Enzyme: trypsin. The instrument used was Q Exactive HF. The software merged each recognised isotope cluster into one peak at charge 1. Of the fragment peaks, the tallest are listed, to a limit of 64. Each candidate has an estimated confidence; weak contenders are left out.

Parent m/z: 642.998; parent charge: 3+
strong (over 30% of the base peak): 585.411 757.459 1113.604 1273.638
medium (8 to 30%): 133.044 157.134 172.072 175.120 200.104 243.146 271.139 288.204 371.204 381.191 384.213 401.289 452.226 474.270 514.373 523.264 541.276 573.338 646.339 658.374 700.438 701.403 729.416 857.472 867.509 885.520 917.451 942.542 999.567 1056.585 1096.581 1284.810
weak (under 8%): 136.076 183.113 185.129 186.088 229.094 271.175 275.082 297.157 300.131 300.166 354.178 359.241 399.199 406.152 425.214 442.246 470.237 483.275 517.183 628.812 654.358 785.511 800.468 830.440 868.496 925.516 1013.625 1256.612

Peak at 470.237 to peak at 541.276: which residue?
Delta = 71.039; match: alanine (A) (residue mass 71.037).

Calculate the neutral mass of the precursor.
(m/z − 1.00728) × 3 = 1925.972 Da.

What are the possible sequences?
GGGVGAAALC[Carbamidomethyl]GGGGQGDALIIR (0.99)

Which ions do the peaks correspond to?
  175.120 y1
  288.204 y2
  401.289 y3
  514.373 y4
  585.411 y5
  700.438 y6
  757.459 y7
  885.520 y8
  942.542 y9
  999.567 y10
  1056.585 y11
  1113.604 y12
  1273.638 y13
  172.072 b3
  271.139 b4
  399.199 b6
  470.237 b7
  541.276 b8
  654.358 b9
  271.175 y2-NH3
  867.509 y8-H2O
  868.496 y8-NH3
  925.516 y9-NH3
  1096.581 y12-NH3
  1256.612 y13-NH3
  628.812 y13-NH3++
  381.191 b6-H2O
  452.226 b7-H2O
  523.264 b8-H2O
  243.146 a4
  371.204 a6
  442.246 a7
  157.134 int. AL-CO
  185.129 int. AL
  186.088 int. GQ
  200.104 int. GAA
  229.094 int. GGGG
  275.082 int. C[Carbamidomethyl]GG
  300.131 int. GGGQ
  133.044 C(cam) immonium